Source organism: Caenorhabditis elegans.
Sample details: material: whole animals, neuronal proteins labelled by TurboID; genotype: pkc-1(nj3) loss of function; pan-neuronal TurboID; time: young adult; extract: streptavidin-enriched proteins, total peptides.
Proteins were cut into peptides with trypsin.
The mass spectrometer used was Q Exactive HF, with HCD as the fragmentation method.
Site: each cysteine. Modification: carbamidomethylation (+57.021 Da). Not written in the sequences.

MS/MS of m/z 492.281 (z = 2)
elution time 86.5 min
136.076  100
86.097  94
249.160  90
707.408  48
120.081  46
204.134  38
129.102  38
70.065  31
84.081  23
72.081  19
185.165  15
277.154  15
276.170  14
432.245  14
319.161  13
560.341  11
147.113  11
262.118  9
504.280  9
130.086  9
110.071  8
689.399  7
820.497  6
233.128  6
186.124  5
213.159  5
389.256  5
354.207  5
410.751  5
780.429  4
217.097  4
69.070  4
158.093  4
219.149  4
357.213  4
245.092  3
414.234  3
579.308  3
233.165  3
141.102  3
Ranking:
  YIFKIDGK [99%]
Modifications: none | Chemical formula: C48H74N10O12 | Share of listed intensity explained: 84% | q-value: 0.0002 | Organism: Caenorhabditis elegans | Precursor neutral mass: 982.547 Da | Residues the ladder does not order: none
Annotation:
mz,ion
147.113,y1
204.134,y2
319.161,y3
432.245,y4
560.341,y5
707.408,y6
354.207,y6^2
820.497,y7
410.751,y7^2
277.154,b2
780.429,b6
129.102,y1-H2O
130.086,y1-NH3
186.124,y2-H2O
414.234,y4-H2O
689.399,y6-H2O
249.160,a2
276.170,internal-FK
357.213,internal-KID
389.256,internal-IFK
504.280,internal-FKID
84.081,immonium K-NH3
86.097,immonium L/I
120.081,immonium F
136.076,immonium Y